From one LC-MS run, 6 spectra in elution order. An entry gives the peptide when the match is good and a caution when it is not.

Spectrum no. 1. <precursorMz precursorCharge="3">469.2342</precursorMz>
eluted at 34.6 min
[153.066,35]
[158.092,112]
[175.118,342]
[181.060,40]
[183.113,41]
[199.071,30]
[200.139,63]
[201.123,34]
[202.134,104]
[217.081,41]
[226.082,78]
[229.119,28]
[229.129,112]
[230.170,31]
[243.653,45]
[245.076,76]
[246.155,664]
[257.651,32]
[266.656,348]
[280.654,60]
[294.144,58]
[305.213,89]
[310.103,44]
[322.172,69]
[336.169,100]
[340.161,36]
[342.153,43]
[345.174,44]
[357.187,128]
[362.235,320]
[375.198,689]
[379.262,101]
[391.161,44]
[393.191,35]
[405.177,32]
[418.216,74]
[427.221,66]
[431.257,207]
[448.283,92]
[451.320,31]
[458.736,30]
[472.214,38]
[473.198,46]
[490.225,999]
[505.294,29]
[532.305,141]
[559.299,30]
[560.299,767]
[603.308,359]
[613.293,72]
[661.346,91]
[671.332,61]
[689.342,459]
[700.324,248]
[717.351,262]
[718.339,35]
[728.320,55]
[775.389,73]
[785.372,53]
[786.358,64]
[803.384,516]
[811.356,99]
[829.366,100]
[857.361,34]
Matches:
1. [TMTpro]-GS[Dehydrated]EENLDEAR	fairly high
Chemical formula: C51[13C]7H93N15[15N]2O23; Bond coverage: 9 of 9; Observed mass: 1404.681 Da
Annotated peaks:
ion	m/z
y_1-NH3	158.092
y_1	175.118
int(S[Dehydrated]E-H2O)	181.060
int(S[Dehydrated]E)	199.071
int(LD-CO)	201.123
int(DE-CO)	217.081
int(LD)	229.119
y_2-NH3	229.129
int(DE)	245.076
y_2	246.155
whole tag	305.213
y_3-H2O	357.187
b_1	362.235
y_3	375.198
b_2	431.257
y_4-H2O	472.214
y_4-NH3	473.198
y_4	490.225
a_3	532.305
b_3	560.299
y_5	603.308
a_4	661.346
b_4-H2O	671.332
b_4	689.342
y_6-NH3	700.324
y_6	717.351
a_5	775.389
b_5-H2O	785.372
b_5-NH3	786.358
b_5	803.384
y_7-NH3	829.366

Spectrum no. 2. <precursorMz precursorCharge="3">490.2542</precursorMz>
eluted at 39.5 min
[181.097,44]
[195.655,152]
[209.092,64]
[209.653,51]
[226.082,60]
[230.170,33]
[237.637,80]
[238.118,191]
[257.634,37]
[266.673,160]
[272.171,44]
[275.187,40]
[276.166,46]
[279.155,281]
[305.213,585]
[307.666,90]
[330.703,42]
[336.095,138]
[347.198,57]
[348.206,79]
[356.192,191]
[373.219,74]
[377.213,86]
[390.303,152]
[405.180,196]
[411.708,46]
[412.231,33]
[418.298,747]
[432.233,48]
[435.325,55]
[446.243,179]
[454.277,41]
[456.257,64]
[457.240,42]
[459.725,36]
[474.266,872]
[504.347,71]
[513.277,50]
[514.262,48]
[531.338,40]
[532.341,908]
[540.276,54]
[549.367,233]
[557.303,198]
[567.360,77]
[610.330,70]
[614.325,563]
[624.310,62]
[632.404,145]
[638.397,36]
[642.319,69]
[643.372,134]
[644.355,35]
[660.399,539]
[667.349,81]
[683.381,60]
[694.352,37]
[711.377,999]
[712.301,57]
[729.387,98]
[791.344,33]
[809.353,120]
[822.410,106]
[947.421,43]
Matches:
1. [TMTpro]-LNQPGT[Phospho]PTRT	high
Chemical formula: C53[13C]7H103N16[15N]2O22P; Bond coverage: 7 of 9; Observed mass: 1467.741 Da
Annotated peaks:
ion	m/z
y_4++	237.637
y_2	276.166
y_5-H3PO4++	279.155
whole tag	305.213
y_6-H3PO4++	307.666
int(PGT[Phospho])	336.095
y_7-H3PO4++	356.192
y_3	377.213
a_1	390.303
y_7++	405.180
b_1	418.298
y_4-H2O	456.257
y_4-NH3	457.240
y_4	474.266
a_2	504.347
b_2	532.341
y_5-H3PO4	557.303
y_6-H3PO4	614.325
a_3	632.404
b_3-NH3	643.372
b_3	660.399
y_7-H3PO4	711.377
y_6	712.301
y_7-H2O	791.344
y_7	809.353

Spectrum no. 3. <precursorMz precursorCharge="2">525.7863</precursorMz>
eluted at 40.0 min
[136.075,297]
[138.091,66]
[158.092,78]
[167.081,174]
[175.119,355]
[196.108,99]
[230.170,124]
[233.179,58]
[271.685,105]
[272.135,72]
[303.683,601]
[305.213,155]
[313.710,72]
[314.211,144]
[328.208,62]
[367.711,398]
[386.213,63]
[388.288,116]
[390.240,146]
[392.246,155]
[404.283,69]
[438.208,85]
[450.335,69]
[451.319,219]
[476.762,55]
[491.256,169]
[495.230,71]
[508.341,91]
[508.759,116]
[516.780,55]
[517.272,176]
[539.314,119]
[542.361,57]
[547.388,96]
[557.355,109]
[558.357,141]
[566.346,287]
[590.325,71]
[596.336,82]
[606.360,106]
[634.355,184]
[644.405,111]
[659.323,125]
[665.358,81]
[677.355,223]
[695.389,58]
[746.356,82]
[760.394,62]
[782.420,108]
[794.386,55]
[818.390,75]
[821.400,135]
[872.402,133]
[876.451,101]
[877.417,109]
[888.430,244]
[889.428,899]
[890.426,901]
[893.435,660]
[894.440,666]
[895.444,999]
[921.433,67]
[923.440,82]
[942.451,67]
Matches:
1. [TMTpro]-SFGS[Dehydrated]PNR	low
Observed mass: 1049.558 Da
Annotated peaks:
ion	m/z
y_1-NH3	158.092
y_1	175.119
y_2-NH3	272.135
whole tag	305.213
y_3	386.213
b_1	392.246
y_4-NH3	438.208
y_5-NH3	495.230
precursor-H2O++	516.780
precursor-NH3++	517.272
b_2	539.314
b_3	596.336
y_6	659.323
b_4	665.358
b_6	876.451

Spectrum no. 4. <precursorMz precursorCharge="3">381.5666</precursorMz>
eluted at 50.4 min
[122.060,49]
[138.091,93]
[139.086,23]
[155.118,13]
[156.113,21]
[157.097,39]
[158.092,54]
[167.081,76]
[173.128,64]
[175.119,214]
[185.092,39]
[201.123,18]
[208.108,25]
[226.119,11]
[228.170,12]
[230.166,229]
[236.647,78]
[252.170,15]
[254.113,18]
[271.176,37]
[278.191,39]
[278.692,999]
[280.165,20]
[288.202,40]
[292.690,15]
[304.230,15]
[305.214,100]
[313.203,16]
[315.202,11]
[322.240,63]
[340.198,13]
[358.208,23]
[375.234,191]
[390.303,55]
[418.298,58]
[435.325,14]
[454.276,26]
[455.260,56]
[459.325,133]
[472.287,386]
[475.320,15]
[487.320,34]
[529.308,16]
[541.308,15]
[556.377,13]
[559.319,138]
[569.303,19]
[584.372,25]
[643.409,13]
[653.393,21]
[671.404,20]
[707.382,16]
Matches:
1. [TMTpro]-LS[Dehydrated]PSPSLR	fairly high
Chemical formula: C45[13C]7H88N12[15N]2O14; Bond coverage: 7 of 7; Observed mass: 1141.678 Da
Annotated peaks:
ion	m/z
int(S[Dehydrated]P-CO)	139.086
int(PS-CO)	157.097
y_1-NH3	158.092
int(S[Dehydrated]P)	167.081
int(SL-CO)	173.128
y_1	175.119
int(PS)	185.092
int(SL)	201.123
y_4++	236.647
int(S[Dehydrated]PS)	254.113
y_2-NH3	271.176
y_5++	280.165
y_2	288.202
whole tag	305.214
y_3-NH3	358.208
y_3	375.234
a_1	390.303
b_1	418.298
y_4-H2O	454.276
y_4-NH3	455.260
a_2	459.325
y_4	472.287
b_2	487.320
y_5-H2O	541.308
a_3	556.377
y_5	559.319
b_3	584.372
a_4	643.409
b_4-H2O	653.393
b_4	671.404
y_7-H2O	707.382

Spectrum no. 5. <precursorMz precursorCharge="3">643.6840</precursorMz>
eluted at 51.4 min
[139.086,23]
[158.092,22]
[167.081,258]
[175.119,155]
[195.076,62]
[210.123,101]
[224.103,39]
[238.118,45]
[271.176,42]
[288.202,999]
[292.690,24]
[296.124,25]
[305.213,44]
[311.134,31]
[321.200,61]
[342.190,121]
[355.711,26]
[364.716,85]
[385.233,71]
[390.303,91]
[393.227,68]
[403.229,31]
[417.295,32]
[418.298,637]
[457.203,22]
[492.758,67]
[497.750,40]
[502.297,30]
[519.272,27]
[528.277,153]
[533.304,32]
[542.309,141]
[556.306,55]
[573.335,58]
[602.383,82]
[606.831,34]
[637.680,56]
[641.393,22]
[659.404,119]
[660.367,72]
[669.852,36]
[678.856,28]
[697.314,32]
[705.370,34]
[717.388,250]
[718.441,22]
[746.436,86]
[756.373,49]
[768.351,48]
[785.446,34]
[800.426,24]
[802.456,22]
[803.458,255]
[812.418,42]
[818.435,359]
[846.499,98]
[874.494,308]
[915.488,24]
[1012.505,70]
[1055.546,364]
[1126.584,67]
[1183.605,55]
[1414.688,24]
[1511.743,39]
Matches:
1. [TMTpro]-LPSGSGAAS[Dehydrated]PTGSAVDIR	fairly high
Chemical formula: C76[13C]7H138N22[15N]2O28; Bond coverage: 17 of 17; Observed mass: 1928.030 Da
Annotated peaks:
ion	m/z
int(S[Dehydrated]P-CO)	139.086
y_1-NH3	158.092
int(S[Dehydrated]P)	167.081
y_1	175.119
int(AS[Dehydrated]P)	238.118
y_2-NH3	271.176
y_2	288.202
whole tag	305.213
a_1	390.303
y_3	403.229
b_1	418.298
int(PSGSGA)	457.203
y_10++	492.758
y_4	502.297
y_11-H2O++	519.272
y_11++	528.277
y_5-NH3	556.306
y_5	573.335
b_3	602.383
precursor-H2O+++	637.680
b_4-H2O	641.393
b_4	659.404
y_6	660.367
y_7	717.388
a_5	718.441
b_5	746.436
y_17++	756.373
b_6-H2O	785.446
y_8-H2O	800.426
b_6	803.458
y_8	818.435
a_7	846.499
b_7	874.494
y_9	915.488
y_11	1055.546
y_12	1126.584
y_13	1183.605
y_16	1414.688
y_17	1511.743

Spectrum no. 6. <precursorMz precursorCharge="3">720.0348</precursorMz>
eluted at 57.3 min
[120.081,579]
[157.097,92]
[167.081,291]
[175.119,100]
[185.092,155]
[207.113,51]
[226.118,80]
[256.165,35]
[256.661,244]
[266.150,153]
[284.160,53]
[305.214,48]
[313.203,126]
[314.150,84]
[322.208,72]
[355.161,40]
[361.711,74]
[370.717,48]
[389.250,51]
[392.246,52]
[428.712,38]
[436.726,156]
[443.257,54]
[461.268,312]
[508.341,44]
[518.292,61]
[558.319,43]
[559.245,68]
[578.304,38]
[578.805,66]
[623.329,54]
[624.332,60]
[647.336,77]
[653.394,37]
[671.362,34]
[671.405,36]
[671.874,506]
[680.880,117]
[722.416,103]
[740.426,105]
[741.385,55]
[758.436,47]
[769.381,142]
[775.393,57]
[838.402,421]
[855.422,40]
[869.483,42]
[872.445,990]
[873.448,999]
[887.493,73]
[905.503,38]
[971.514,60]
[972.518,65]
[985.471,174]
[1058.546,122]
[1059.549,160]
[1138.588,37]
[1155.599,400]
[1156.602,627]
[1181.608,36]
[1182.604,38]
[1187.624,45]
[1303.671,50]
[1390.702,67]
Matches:
1. [TMTpro]-SS[Phospho]PLSFPSVPQEETLR	fairly high
Chemical formula: C86[13C]7H150N21[15N]2O33P; Bond coverage: 12 of 15; Observed mass: 2157.083 Da
Annotated peaks:
ion	m/z
immonium F	120.081
int(PS-CO)	157.097
int(PS-H2O)	167.081
y_1	175.119
int(PS)	185.092
int(PQ)	226.118
int(PSV-H2O)	266.150
int(PSV)	284.160
whole tag	305.214
int(PQE)	355.161
y_3	389.250
b_1	392.246
y_7++	436.726
b_2-H3PO4	461.268
y_4	518.292
b_3-H3PO4	558.319
b_2	559.245
y_10++	578.304
y_5	647.336
b_4-H3PO4	671.405
a_4	741.385
b_5-H3PO4	758.436
b_4	769.381
y_6	775.393
b_5-H2O	838.402
y_7-NH3	855.422
y_7	872.445
y_7 M+1	873.448
b_6-H3PO4	905.503
y_8	971.514
y_8 M+1	972.518
b_6-H2O	985.471
y_9	1058.546
y_9 M+1	1059.549
y_10	1155.599

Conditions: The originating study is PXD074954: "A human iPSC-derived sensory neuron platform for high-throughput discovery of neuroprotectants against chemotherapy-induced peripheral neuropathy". Organism of origin: Homo sapiens. The protease here was trypsin. Instrument and fragmentation method: Orbitrap Ascend, HCD.